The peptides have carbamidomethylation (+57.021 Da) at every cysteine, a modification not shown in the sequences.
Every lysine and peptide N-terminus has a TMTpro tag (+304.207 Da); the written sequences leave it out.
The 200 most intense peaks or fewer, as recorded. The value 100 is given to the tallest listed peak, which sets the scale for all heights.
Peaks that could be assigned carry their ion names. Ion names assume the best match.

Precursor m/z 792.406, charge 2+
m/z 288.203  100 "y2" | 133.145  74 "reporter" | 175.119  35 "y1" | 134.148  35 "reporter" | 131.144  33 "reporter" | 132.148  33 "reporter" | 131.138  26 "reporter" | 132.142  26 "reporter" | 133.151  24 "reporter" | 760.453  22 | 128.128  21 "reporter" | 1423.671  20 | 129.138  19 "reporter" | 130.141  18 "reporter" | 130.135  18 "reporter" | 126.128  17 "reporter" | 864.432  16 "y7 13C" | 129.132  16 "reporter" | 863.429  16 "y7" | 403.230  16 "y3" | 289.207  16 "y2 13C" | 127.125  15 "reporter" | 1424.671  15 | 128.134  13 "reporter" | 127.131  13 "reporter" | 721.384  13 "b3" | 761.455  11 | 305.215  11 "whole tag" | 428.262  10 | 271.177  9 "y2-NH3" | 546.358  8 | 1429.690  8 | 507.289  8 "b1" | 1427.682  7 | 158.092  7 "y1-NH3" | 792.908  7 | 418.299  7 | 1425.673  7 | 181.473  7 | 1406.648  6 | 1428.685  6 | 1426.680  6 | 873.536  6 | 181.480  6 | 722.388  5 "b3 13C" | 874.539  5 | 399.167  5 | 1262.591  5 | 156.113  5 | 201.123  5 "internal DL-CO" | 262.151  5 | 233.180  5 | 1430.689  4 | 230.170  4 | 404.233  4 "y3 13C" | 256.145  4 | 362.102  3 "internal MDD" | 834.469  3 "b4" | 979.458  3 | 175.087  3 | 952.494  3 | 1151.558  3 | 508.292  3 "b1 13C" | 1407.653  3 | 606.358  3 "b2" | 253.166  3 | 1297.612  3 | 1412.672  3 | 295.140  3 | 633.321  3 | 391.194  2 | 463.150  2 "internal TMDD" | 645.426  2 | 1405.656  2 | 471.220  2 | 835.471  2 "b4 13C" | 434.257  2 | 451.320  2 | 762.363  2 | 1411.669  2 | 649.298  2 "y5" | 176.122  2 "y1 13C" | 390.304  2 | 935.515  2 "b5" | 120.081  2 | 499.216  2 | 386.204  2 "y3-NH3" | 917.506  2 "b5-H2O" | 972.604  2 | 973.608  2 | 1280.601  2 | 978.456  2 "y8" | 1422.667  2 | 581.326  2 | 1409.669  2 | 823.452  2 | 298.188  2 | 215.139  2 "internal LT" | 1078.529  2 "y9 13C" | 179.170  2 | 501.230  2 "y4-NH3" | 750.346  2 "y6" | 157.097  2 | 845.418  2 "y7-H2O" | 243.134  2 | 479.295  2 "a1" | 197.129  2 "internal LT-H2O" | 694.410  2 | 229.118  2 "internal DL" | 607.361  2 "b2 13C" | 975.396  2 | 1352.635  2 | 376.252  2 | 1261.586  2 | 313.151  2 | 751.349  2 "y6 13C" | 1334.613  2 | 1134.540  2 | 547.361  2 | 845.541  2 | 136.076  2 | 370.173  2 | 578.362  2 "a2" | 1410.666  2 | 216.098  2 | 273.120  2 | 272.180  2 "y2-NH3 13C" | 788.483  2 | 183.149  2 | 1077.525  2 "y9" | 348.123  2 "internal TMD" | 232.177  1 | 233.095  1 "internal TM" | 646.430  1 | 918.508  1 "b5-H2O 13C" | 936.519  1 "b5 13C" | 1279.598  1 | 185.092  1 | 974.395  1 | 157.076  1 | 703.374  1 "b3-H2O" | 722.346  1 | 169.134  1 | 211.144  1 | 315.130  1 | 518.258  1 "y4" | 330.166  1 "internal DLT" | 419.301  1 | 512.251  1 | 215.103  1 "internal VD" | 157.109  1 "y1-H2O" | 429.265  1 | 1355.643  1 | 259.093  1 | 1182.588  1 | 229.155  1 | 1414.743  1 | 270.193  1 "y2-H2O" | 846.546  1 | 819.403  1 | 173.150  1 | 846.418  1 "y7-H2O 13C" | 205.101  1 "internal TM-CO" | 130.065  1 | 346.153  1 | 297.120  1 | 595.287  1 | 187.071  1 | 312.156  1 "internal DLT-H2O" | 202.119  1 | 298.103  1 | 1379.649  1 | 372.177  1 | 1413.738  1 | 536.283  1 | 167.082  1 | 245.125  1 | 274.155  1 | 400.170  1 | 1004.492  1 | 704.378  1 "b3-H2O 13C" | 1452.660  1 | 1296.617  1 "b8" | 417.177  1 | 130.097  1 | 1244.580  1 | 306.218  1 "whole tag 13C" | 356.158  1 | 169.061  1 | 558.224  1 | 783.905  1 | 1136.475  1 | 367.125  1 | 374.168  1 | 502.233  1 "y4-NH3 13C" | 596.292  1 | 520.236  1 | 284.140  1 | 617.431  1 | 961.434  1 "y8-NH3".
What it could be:
#1 W(+15.99)VDLTMDDIR (fairly confident)
Modified residues: oxidation on W1
Formula: C63[13C]7H111N15[15N]2O22S
Bonds covered: 9 of 9
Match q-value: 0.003

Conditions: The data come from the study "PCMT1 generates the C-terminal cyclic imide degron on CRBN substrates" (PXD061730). The study covers Homo sapiens and Mus musculus. The sample: run type: fraction series; material: hippocampus; tmt channels: wild type and Crbn knockout mice (4 each); fraction: 7. The enzyme used for digestion was trypsin. MS instrument: Orbitrap Eclipse | fragmentation: HCD.